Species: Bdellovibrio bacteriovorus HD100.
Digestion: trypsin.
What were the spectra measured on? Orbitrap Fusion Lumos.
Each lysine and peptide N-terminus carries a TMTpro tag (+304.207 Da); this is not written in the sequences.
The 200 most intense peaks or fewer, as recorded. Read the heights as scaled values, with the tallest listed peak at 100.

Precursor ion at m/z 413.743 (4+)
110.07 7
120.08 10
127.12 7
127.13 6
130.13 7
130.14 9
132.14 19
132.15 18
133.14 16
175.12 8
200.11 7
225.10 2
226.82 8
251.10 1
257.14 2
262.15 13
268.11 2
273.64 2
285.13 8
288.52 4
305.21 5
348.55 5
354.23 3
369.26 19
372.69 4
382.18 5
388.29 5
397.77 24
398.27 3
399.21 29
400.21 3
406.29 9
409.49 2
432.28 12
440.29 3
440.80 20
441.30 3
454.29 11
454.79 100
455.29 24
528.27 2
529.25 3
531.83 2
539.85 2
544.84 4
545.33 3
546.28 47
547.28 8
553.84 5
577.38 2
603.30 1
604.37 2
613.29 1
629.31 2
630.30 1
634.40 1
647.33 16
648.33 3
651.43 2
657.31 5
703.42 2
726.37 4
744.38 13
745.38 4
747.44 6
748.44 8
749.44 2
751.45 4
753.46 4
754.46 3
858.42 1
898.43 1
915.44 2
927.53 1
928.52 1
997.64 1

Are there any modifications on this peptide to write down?
No reportable modification.

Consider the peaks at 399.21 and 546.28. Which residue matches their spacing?
The separation is 147.07, consistent with phenylalanine (F) at residue mass 147.07.

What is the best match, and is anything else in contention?
KGNPTFHSR, 0.99

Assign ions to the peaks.
y1 (175.12) | y2 (262.15) | y3 (399.21) | y3++ (200.11) | y4 (546.28) | y4++ (273.64) | y5 (647.33) | y6 (744.38) | y6++ (372.69) | y7 (858.42) | y8 (915.44) | b1++ (369.26) | b2++ (397.77) | b3++ (454.79) | b5++ (553.84) | y3-NH3 (382.18) | y4-H2O (528.27) | y4-NH3 (529.25) | y5-H2O (629.31) | y5-NH3 (630.30) | y6-H2O (726.37) | b5-H2O++ (544.84) | precursor-NH3++++ (409.49) | internal HS (225.10) | internal FH-CO (257.14) | internal FH (285.13) | Imm-H (110.07) | Imm-F (120.08) | tag ion (305.21) | reporter (127.12) | reporter (127.13) | reporter (130.13) | reporter (130.14) | reporter (132.14) | reporter (132.15) | reporter (133.14) | b2++ M+1 (398.27) | y3 M+1 (400.21) | b3++ M+1 (455.29) | y4 M+1 (547.28) | y5 M+1 (648.33) | y6 M+1 (745.38)

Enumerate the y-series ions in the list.
y1, y2, y3, y4, y5, y6, y7 and y8.

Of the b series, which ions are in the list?
b1, b2, b3 and b5.

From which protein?
LysM domain-containing protein (Bd0063, Q6MRL4), residues 220 to 228.